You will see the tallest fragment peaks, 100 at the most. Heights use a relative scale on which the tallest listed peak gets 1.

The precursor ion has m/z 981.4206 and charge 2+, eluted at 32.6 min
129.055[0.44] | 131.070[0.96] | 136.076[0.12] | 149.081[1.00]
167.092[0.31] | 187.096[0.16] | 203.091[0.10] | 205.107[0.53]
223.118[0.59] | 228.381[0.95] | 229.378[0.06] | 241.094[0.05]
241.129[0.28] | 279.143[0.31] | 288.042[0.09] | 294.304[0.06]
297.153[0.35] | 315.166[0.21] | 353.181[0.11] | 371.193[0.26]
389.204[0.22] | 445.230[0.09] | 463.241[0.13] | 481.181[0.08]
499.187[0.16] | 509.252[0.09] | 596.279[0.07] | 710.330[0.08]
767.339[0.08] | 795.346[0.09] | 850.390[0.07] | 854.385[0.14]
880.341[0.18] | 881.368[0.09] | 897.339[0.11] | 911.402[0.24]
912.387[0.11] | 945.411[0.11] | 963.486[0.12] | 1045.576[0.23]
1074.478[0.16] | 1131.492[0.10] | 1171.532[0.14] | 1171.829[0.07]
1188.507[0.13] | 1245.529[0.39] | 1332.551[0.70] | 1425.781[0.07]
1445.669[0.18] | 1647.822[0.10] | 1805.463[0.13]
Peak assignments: 509.252 is y5; 596.279 is y6; 710.330 is y8; 767.339 is y9; 854.385 is y10; 911.402 is y11; 1074.478 is y12; 1131.492 is y13; 1188.507 is y14; 1245.529 is y15; 1332.551 is y16; 1445.669 is y17; 795.346 is y19++; 241.094 is b4-H2O; 499.187 is b8-H2O; 315.166 is internal GGSI; 136.076 is Y immonium
First choice: GGSGGGGSISGGGYGSGGGSGGRYG
Confidence: 0.99
PTMs: none; Chemical formula: C77H116N28O33; Calculated monoisotopic mass: 1960.8260 Da; Error: +0.4 ppm; Intensity explained: 26%; Cleavages seen: 13 of 24; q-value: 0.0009; Protein: Keratin, type II cytoskeletal 2 epidermal (KRT2, P35908); Species: Homo sapiens; Measured neutral mass: 1960.827 Da

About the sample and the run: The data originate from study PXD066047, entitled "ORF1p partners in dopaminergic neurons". The study's record names Homo sapiens and Mus musculus. The peptides come from proteins digested with trypsin. MS2 spectra: HCD, acquired on Orbitrap Exploris 480.